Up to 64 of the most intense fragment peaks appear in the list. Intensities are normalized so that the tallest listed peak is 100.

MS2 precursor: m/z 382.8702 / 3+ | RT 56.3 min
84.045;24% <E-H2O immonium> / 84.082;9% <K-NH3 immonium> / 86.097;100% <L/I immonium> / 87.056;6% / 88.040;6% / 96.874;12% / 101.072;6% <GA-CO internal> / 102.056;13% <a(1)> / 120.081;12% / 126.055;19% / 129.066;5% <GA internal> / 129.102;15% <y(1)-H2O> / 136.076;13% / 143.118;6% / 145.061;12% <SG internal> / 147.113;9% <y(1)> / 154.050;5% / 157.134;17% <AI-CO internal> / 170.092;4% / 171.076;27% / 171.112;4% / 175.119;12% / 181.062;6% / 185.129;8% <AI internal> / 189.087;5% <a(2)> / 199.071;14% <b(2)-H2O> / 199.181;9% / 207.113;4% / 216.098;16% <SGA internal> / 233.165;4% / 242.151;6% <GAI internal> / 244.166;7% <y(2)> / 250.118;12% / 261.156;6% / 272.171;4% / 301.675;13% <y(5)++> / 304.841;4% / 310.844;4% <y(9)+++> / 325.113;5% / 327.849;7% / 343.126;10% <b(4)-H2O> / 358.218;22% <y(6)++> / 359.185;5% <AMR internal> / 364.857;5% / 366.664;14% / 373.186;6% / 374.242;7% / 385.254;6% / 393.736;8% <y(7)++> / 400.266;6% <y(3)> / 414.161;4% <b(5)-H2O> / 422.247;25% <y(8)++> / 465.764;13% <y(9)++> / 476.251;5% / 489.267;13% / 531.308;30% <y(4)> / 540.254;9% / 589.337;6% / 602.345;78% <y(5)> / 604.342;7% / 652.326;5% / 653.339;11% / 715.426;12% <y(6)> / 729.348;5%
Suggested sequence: ESSGAIAMRPK
Assignment confidence: confident
Mods: none | Calculated mass: 1145.5863 Da | Error: +2.2 ppm | Order not fixed by the main ion series: E1-S2

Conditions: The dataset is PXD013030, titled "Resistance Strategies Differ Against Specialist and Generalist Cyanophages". Sample conditions: organism: Synechococcus; treatment: cyanophage infection. The protease here was trypsin. MS instrument: Q Exactive | fragmentation: HCD.